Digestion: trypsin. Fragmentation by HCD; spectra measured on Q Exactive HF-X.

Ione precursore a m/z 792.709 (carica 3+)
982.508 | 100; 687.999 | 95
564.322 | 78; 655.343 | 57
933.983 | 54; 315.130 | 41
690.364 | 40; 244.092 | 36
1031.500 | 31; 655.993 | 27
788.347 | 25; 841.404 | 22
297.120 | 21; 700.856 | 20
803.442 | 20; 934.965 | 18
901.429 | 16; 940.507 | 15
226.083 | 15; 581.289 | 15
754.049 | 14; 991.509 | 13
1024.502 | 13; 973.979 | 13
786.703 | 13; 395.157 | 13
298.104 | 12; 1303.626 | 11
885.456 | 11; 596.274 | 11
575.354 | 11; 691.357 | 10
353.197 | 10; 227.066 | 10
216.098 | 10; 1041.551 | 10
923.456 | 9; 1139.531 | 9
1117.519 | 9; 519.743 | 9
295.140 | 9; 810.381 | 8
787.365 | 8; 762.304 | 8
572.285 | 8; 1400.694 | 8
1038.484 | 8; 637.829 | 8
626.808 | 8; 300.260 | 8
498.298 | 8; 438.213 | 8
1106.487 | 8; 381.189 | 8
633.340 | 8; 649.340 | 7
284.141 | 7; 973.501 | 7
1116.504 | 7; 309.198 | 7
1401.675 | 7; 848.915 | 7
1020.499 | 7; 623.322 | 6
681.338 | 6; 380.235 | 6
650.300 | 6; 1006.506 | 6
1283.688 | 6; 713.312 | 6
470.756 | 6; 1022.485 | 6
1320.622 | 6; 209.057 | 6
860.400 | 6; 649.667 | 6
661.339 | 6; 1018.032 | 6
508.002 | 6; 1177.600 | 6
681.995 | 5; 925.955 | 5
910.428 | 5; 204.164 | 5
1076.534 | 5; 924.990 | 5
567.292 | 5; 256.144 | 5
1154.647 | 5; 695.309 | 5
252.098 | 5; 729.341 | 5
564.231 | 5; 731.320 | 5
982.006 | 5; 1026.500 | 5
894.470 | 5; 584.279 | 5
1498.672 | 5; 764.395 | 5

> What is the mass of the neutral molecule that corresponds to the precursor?
By the relation M = (m/z − 1.00728) × 3, M is 2375.105 Da.

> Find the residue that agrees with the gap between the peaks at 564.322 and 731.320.
The difference is 166.998, which corresponds to serine (S) with phosphorylation, residue mass 166.998.

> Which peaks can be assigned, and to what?
309.198 → y2 +QR(+6.02)
380.235 → y3 +A
564.322 → y5 +PS
731.320 → y6 +S(+79.97)
788.347 → y7 +G
901.429 → y8 +L
1038.484 → y9 +H
519.743 → y9²⁺
1139.531 → y10 +T
626.808 → y11²⁺ +L
841.404 → y16²⁺
1031.500 → y19²⁺ +PPW
687.999 → y19³⁺
244.092 → b2 +QD
315.130 → b3 +A
695.309 → b6 +PPW
633.340 → y6-H3PO4
713.312 → y6-H2O
690.364 → y7-H3PO4
803.442 → y8-H3PO4
940.507 → y9-H3PO4
470.756 → y9-H3PO4²⁺
1041.551 → y10-H3PO4
1154.647 → y11-H3PO4
1283.688 → y12-H3PO4
885.456 → y17-H3PO4²⁺
933.983 → y18-H3PO4²⁺
973.979 → y18-H2O²⁺
982.508 → y19-H3PO4²⁺
1022.485 → y19-H2O²⁺
1018.032 → y20-H3PO4²⁺
226.083 → b2-H2O
227.066 → b2-NH3
297.120 → b3-H2O
298.104 → b3-NH3
395.157 → b4-NH3
1106.487 → b11-H2O
1320.622 → b13-H2O
729.341 → b14-H2O²⁺
216.098 → a2
786.703 → parent-H2O³⁺
256.144 → internal-PW-CO
284.141 → internal-PW
381.189 → internal-PPW
438.213 → internal-PPWG

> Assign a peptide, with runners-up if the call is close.
1) QDAPPWGSGVELTHLGS(+79.97)PSAQR(+6.02) (99%)